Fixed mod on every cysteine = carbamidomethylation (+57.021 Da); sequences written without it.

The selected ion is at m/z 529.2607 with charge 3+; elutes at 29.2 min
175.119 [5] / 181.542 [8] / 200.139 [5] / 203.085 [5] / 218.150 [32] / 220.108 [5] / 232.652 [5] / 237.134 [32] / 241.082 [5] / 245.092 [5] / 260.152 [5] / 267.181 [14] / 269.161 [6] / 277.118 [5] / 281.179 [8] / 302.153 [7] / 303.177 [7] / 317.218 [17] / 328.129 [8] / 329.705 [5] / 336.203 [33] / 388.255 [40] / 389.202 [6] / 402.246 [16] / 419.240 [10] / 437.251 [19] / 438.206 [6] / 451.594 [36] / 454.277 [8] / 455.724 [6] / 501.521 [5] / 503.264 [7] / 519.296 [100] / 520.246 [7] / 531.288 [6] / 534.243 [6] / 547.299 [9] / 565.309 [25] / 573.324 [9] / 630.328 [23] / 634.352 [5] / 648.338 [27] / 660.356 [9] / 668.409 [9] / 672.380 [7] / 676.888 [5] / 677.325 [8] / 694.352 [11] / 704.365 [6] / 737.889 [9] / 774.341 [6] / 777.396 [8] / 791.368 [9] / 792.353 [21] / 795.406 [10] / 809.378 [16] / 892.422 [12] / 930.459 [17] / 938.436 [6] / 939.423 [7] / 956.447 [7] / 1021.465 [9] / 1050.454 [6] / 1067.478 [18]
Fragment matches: 218.150 [y2] | 317.218 [y3] | 388.255 [y4] | 519.296 [y5] | 260.152 [y5++] | 630.328 [y6] | 777.396 [y7] | 389.202 [y7++] | 892.422 [y8] | 1021.465 [y9] | 237.134 [b2] | 336.203 [b3] | 437.251 [b4] | 565.309 [b5] | 694.352 [b6] | 809.378 [b7] | 956.447 [b8] | 1067.478 [b9] | 534.243 [b9++] | 200.139 [y2-H2O] | 438.206 [y8-NH3++] | 419.240 [b4-H2O] | 547.299 [b5-H2O] | 677.325 [b6-NH3] | 791.368 [b7-H2O] | 792.353 [b7-NH3] | 938.436 [b8-H2O] | 939.423 [b8-NH3] | 1050.454 [b9-NH3] | 203.085 [int MA] | 302.153 [int MAV]
Best hit: VHVTQEDFE[Dehydrated]MAVAK - 55% / VHVTQED[Dehydrated]FEMAVAK - 25%
Precursor neutral mass: 1584.760 Da

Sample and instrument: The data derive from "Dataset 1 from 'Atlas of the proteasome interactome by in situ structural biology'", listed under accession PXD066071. The origin of the sample is Homo sapiens. Sample details: treatment: in situ SDA crosslinking with UV; fraction: SEC fraction 8. The protease used was trypsin. Recorded on Orbitrap Eclipse.